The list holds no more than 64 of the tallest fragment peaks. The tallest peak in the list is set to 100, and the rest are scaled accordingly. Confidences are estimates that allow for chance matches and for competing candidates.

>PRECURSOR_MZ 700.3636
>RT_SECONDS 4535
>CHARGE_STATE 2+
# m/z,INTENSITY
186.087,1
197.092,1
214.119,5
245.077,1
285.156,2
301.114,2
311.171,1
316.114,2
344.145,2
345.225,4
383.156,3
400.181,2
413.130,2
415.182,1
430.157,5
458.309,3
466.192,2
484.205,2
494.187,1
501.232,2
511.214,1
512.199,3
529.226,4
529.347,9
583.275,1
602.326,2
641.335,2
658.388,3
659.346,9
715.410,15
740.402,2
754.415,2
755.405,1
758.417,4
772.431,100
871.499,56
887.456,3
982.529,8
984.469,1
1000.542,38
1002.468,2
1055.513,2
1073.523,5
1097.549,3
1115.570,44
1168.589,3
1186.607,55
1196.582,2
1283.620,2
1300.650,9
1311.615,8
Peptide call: VNADEVGGEALGRL (prob. 99%)
Mods: none; Molecular formula: C58H98N18O22; Precursor mass error: +1.7 ppm; Intensity explained: 88%; Specificity: one end was not made by the enzyme; Stretches of unproven order: G12-L14
Fragment ions: 345.225 [y3], 458.309 [y4], 529.347 [y5], 658.388 [y6], 715.410 [y7], 772.431 [y8], 871.499 [y9], 1000.542 [y10], 1115.570 [y11], 1186.607 [y12], 1300.650 [y13], 214.119 [b2], 285.156 [b3], 400.181 [b4], 529.226 [b5], 754.415 [y8-18], 755.405 [y8-17], 982.529 [y10-18], 1097.549 [y11-18], 1168.589 [y12-18], 1283.620 [y13-17], 197.092 [b2-17], 383.156 [b4-17], 511.214 [b5-18], 512.199 [b5-17], 501.232 [a5], 186.087 [int(NA)], 245.077 [int(DE)], 301.114 [int(NAD)], 316.114 [int(ADE)], 344.145 [int(DEV)], 415.182 [int(ADEV)], 430.157 [int(NADE)]

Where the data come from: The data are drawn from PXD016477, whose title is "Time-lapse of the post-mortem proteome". The sample was sourced from Mus musculus. Recorded for this sample: strain: CBB6F1; material: mandible (dentary); genotype: wild type; treatment: post-mortem at 21 °C; time: 24 h post-mortem. Peptides were produced with trypsin as the protease. Measured on Q Exactive.